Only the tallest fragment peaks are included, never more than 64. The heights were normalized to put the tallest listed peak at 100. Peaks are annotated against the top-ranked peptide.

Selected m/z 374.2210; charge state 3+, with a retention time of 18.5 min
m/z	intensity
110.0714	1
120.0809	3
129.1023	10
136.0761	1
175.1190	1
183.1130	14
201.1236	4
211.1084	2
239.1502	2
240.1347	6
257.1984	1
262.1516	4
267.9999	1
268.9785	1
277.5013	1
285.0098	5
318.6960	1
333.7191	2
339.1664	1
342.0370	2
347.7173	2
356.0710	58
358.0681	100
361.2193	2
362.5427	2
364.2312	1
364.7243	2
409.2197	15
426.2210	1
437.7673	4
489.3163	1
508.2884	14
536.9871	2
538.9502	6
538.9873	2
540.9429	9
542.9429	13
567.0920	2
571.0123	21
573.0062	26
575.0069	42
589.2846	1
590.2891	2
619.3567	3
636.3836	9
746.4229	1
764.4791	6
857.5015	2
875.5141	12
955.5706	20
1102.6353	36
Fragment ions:
- 409.22: y(3)
- 508.29: y(4)
- 636.38: y(5)
- 318.70: y(5)^2+
- 764.48: y(6)
- 955.57: b(8)
- 619.36: y(5)-NH3
- 875.51: y(7)-NH3
- 437.77: y(7)-H2O^2+
- 211.11: b(2)-H2O
- 339.17: b(3)-H2O
- 347.72: b(6)-H2O^2+
- 201.12: a(2)
- 120.08: immonium F
Possible identities:
1) EVQKKVSRF 0.99
Mods: none
Calculated mass: 1119.6400 Da
Intensity explained: 19%
Bonds covered: 5 of 8
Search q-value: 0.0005
Source protein: Lysosomal proton-coupled steroid conjugate and bile acid symporter SLC46A3 (SLC46A3, Q7Z3Q1)
Position in protein: 64-72
Protein's organism: Homo sapiens
Measured neutral mass: 1119.641 Da
Residues the ladder does not order: E1-Q3, S7-R8

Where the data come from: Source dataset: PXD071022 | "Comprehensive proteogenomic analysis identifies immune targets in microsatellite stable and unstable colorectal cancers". Sample source (organism): Homo sapiens. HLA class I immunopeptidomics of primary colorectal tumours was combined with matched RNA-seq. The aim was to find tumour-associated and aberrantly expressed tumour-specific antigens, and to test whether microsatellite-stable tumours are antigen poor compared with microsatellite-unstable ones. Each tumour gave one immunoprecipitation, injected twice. Measurement was carried out with no protease digestion. Source instrument: Orbitrap Ascend.